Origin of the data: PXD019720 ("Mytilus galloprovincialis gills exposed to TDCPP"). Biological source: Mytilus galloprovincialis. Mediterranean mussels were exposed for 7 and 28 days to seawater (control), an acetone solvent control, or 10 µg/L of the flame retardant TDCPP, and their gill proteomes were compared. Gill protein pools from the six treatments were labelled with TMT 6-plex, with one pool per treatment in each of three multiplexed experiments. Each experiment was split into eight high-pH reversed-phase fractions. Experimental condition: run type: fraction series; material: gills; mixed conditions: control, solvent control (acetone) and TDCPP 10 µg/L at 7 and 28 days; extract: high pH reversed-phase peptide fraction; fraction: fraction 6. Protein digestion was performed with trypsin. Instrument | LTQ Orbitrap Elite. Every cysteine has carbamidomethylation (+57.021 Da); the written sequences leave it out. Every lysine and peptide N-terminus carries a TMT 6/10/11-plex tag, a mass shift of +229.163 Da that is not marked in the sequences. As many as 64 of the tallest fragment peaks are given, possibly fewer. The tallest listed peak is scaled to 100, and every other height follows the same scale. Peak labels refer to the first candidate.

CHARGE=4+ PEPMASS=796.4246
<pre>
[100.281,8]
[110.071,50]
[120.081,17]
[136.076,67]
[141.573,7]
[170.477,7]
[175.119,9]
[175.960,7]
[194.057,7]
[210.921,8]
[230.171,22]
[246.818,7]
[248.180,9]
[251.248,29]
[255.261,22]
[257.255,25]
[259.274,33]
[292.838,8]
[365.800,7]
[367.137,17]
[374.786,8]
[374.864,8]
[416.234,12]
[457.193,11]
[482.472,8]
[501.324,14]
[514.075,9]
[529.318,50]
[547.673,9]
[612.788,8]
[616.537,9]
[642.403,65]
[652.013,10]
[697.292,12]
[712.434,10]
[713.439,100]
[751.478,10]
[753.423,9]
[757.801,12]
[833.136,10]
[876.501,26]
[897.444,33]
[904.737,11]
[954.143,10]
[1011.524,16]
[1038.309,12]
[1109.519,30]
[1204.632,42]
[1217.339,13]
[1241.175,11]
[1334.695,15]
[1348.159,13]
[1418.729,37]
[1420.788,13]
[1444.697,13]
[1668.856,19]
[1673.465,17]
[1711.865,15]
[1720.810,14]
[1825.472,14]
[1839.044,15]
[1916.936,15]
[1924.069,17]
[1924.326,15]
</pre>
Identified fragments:
175.119: y1 +R
897.444: y7
1109.519: y9 +PD
1418.729: y12 +PVI
416.234: b2 +DA
529.318: b3 +L
642.403: b4 +L
713.439: b5 +A
876.501: b6 +Y
1204.632: b10
1711.865: y15-17
501.324: a3
367.137: int GGDH
110.071: H immonium
136.076: Y immonium
230.171: cleaved tag
Proposed peptide: DALLAYVGGDHIPGRPVIPDYMSVELR (prob. 0.90)
Modifications: only the fixed ones | Molecular formula: C141[13C]4H229N36[15N]O41S | Bond coverage: 10 of 26 | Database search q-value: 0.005 | Protein: Laminin, alpha 3/5 (MGAL_10B077704, A0A8B6G9Q8) | Protein positions: 2718-2744 | Species: Mytilus galloprovincialis | Neutral mass: 3181.669 Da | Order taken from the database: D1-A2, V7-D10, H11-R15, P16-I18, P19-D20, Y21-L26